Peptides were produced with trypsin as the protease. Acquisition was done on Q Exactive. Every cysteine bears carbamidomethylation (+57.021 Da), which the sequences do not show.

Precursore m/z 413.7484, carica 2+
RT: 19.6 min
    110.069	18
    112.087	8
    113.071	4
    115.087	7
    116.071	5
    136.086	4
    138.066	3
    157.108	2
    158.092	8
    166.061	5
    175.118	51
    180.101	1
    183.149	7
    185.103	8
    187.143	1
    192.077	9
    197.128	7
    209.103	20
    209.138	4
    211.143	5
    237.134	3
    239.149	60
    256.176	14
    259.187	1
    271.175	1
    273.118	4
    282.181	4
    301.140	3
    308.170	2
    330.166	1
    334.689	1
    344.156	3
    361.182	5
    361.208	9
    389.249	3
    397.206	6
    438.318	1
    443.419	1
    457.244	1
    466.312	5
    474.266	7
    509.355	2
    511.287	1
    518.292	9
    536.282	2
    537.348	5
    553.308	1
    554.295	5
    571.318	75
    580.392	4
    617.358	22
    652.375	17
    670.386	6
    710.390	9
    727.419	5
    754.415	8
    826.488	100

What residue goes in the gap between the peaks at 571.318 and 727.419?
The interval measures 156.101 and matches arginine (R), residue mass 156.101.

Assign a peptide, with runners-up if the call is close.
1. VRPLADR [99%]

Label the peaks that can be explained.
p 826.488
y5 571.318
b2-NH3 239.149
y1 175.118
b6 652.375
b2 256.176
y6-NH3 710.390
y1-NH3 158.092
immonium R-NH3 112.087
y4 474.266
int PL-CO 183.149
int PLAD 397.206
y6 727.419
b4 466.312
int PL 211.143
b5 537.348
y5-NH3 554.295
y3 361.182
y2-NH3 273.118
int PLA 282.181
y3-NH3 344.156
a5 509.355
y1-H2O 157.108
a4 438.318
y5-H2O 553.308
y4-NH3 457.244
Looks chimeric with: AHVETLR, 2+, precursor 413.23. Ions: b2 209.103, b3 308.170, y3 389.249, y4 518.292, y5 617.358, y6 754.415